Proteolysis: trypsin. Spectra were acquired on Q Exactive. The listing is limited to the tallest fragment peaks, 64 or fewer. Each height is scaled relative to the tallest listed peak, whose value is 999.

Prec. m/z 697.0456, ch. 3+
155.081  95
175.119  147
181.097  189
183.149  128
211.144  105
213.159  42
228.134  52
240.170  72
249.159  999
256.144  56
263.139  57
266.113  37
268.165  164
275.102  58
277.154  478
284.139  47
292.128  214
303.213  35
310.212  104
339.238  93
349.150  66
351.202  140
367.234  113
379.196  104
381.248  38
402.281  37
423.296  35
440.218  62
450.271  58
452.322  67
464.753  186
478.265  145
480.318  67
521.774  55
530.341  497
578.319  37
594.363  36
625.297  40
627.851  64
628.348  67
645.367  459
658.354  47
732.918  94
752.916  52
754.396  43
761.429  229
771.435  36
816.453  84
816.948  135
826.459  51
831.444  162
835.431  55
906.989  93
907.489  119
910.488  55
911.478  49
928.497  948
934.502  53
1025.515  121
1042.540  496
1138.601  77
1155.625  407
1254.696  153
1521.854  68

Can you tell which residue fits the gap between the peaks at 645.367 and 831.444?
The separation is 186.077, consistent with tryptophan (W) at residue mass 186.079.

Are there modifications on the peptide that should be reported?
No.

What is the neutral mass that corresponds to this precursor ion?
Taking the proton mass 1.00728 off the m/z and then multiplying by 3 gives 2088.115 Da.

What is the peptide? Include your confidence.
YLYQGPIVLNPWDQVKR 0.99

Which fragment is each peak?
155.081 = int. GP | 175.119 = y1 | 183.149 = int. PI-CO | 211.144 = int. PI | 213.159 = int. IV | 228.134 = int. LN | 249.159 = a2 | 256.144 = int. PW-CO | 268.165 = int. GPI | 277.154 = b2 | 284.139 = int. PW | 292.128 = int. YQ | 303.213 = y2 | 310.212 = int. PIV | 349.150 = int. YQG | 367.234 = int. GPIV | 402.281 = y3 | 423.296 = int. PIVL | 440.218 = b3 | 464.753 = y7++ | 521.774 = y8++ | 530.341 = y4 | 578.319 = y9++ | 625.297 = b5 | 627.851 = y10++ | 628.348 = y10++ isotope | 645.367 = y5 | 732.918 = y12++ | 752.916 = y13-NH3++ | 761.429 = y13++ | 816.453 = y14-H2O++ | 816.948 = y14-NH3++ | 831.444 = y6 | 835.431 = b7 | 906.989 = y15++ | 907.489 = y15++ isotope | 910.488 = y7-H2O | 911.478 = y7-NH3 | 928.497 = y7 | 934.502 = b8 | 1025.515 = y8-NH3 | 1042.540 = y8 | 1138.601 = y9-NH3 | 1155.625 = y9 | 1254.696 = y10 | 1521.854 = y13

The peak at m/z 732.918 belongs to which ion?
The m/z 732.918 peak is y12++, meaning the last 12 residues (PIVLNPWDQVKR), charge 2+.

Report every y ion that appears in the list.
y1, y2, y3, y4, y5, y6, y7, y8, y9, y10, y12, y13 and y15.

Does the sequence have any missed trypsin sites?
Yes: after K16 (1 in all).